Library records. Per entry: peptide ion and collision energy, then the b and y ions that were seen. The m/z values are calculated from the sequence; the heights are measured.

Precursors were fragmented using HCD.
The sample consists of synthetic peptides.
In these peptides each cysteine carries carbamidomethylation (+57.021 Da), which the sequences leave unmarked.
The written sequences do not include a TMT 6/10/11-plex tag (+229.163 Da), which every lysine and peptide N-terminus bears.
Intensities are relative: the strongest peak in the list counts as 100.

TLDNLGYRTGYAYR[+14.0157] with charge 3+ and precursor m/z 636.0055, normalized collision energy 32
189.135 (35.0) "y1"
331.218 (6.0) "b1"
352.198 (2.0) "y2"
423.235 (4.0) "y3"
444.302 (4.0) "b2"
450.738 (2.0) "y7^2"
532.270 (1.0) "y8^2"
559.329 (52.0) "b3"
560.780 (3.0) "y9^2"
581.825 (13.0) "b8^2"
586.298 (3.0) "y4"
617.322 (16.0) "y10^2"
632.348 (3.0) "b9^2"
643.320 (15.0) "y5"
660.859 (2.0) "b10^2"
673.372 (29.0) "b4"
674.344 (100.0) "y11^2"
731.857 (5.0) "y12^2"
742.391 (10.0) "b11^2"
744.367 (19.0) "y6"
777.909 (32.0) "b12^2"
786.456 (7.0) "b5"
788.399 (9.0) "y13^2"
843.477 (14.0) "b6"
859.441 (33.0) "b13^2"
1006.541 (2.0) "b7"

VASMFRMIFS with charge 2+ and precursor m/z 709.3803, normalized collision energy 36
253.118 (40.0) "y2"
329.239 (95.0) "b1"
400.276 (36.0) "b2"
461.263 (100.0) "b6^2"
487.308 (31.0) "b3"
526.783 (52.0) "b7^2"
583.325 (56.0) "b8^2"
618.348 (64.0) "b4"
656.859 (79.0) "b9^2"
765.417 (24.0) "b5"
931.453 (27.0) "y7"
1018.485 (27.0) "y8"
1089.522 (70.0) "y9"

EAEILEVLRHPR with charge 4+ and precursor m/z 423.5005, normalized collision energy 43
175.119 (30.0) "y1"
205.119 (2.0) "y3^2"
272.172 (32.0) "y2"
283.169 (3.0) "y4^2"
339.712 (6.0) "y5^2"
359.213 (85.0) "b1"
389.246 (29.0) "y6^2"
409.231 (21.0) "y3"
430.250 (84.0) "b2"
453.767 (42.0) "y7^2"
510.309 (44.0) "y8^2"
559.292 (100.0) "b3"
566.851 (6.0) "y9^2"
672.377 (9.0) "b4"

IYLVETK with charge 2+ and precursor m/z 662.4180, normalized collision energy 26
343.254 (93.0) "b1"
376.276 (18.0) "y1"
477.323 (43.0) "y2"
506.318 (41.0) "b2"
606.366 (51.0) "y3"
619.402 (50.0) "b3"
705.434 (52.0) "y4"
718.470 (39.0) "b4"
818.518 (36.0) "y5"
847.513 (36.0) "b5"
948.560 (10.0) "b6"
981.582 (100.0) "y6"

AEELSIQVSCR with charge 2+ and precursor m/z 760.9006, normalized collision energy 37
175.119 (75.0) "y1"
301.207 (41.0) "b1"
335.150 (12.0) "y2"
422.182 (24.0) "y3"
430.250 (50.0) "b2"
521.250 (13.0) "y4"
559.292 (72.0) "b3"
649.309 (17.0) "y5"
672.377 (51.0) "b4"
759.409 (100.0) "b5"
762.393 (19.0) "y6"
849.425 (44.0) "y7"
872.493 (46.0) "b6"
962.509 (43.0) "y8"
1000.551 (69.0) "b7"
1091.551 (42.0) "y9"
1099.620 (24.0) "b8"
1186.652 (8.0) "b9"
1220.594 (39.0) "y10"
1346.682 (42.0) "b10"

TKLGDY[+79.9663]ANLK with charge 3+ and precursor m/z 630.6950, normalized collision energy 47
331.218 (21.0) "b1"
344.742 (30.0) "b2^2"
376.276 (68.0) "y1"
401.284 (11.0) "b3^2"
429.794 (9.0) "b4^2"
487.308 (100.0) "b5^2"
489.360 (25.0) "y2"
603.403 (16.0) "y3"
608.823 (7.0) "b6^2"
644.341 (3.0) "b7^2"
674.440 (12.0) "y4"
688.476 (7.0) "b2"
701.363 (7.0) "b8^2"
780.434 (2.0) "y9^2"
801.560 (2.0) "b3"
858.581 (1.0) "b4"
917.469 (4.0) "y5"
973.608 (7.0) "b5"

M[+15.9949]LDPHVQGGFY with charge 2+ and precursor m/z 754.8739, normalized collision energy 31
182.081 (3.0) "y1"
329.150 (3.0) "y2"
377.206 (3.0) "b1"
386.171 (1.0) "y3"
420.218 (28.0) "b5^2"
443.193 (2.0) "y4"
469.752 (9.0) "b6^2"
490.290 (2.0) "b2"
533.781 (6.0) "b7^2"
562.292 (5.0) "b8^2"
571.251 (8.0) "y5"
590.803 (8.0) "b9^2"
605.317 (100.0) "b3"
664.337 (4.0) "b10^2"
670.320 (5.0) "y6"
702.369 (9.0) "b4"
807.378 (5.0) "y7"
839.428 (17.0) "b5"
904.431 (43.0) "y8"
938.497 (8.0) "b6"
1019.458 (1.0) "y9"

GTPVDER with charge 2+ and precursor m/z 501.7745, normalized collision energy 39
175.119 (41.0) "y1"
287.192 (4.0) "b1"
304.162 (100.0) "y2"
388.239 (17.0) "b2"
584.361 (8.0) "b4"
615.310 (4.0) "y5"
699.387 (55.0) "b5"
828.430 (6.0) "b6"

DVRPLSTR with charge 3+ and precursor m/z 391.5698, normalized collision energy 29
175.119 (10.0) "y1"
287.171 (4.0) "y5^2"
300.687 (10.0) "b3^2"
345.197 (56.0) "b1"
363.199 (4.0) "y3"
365.222 (1.0) "y6^2"
405.755 (2.0) "b5^2"
414.756 (100.0) "y7^2"
444.266 (4.0) "b2"
449.271 (2.0) "b6^2"
476.283 (2.0) "y4"
499.795 (2.0) "b7^2"
573.336 (15.0) "y5"

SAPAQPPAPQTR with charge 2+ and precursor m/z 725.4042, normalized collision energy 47
175.119 (28.0) "y1"
276.167 (7.0) "y2"
317.202 (100.0) "b1"
383.714 (2.0) "y7^2"
388.239 (76.0) "b2"
404.225 (2.0) "y3"
483.262 (1.0) "y9^2"
485.292 (5.0) "b3"
501.278 (23.0) "y4"
556.329 (33.0) "b4"
572.315 (5.0) "y5"
669.368 (13.0) "y6"
684.388 (38.0) "b5"
766.421 (38.0) "y7"
781.441 (2.0) "b6"
894.479 (2.0) "y8"
949.530 (1.0) "b8"
965.516 (3.0) "y9"
1062.569 (15.0) "y10"
1133.606 (3.0) "y11"
1275.689 (1.0) "b11"

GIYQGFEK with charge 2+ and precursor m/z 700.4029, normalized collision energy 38
287.192 (73.0) "b1"
376.276 (100.0) "y1"
400.276 (89.0) "b2"
505.318 (31.0) "y2"
563.339 (58.0) "b3"
652.387 (23.0) "y3"
709.408 (75.0) "y4"
748.419 (29.0) "b5"
837.467 (27.0) "y5"
895.488 (22.0) "b6"
1000.530 (49.0) "y6"
1024.530 (22.0) "b7"
1113.614 (9.0) "y7"

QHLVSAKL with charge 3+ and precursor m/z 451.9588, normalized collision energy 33
132.102 (1.0) "y1"
248.147 (35.0) "b2^2"
304.690 (39.0) "b3^2"
354.224 (9.0) "b4^2"
358.229 (14.0) "b1"
397.740 (5.0) "b5^2"
433.258 (1.0) "b6^2"
489.360 (16.0) "y2"
495.288 (100.0) "b2"
560.397 (15.0) "y3"
608.372 (15.0) "b3"
647.429 (69.0) "y4"
707.440 (1.0) "b4"
746.497 (25.0) "y5"
859.581 (2.0) "y6"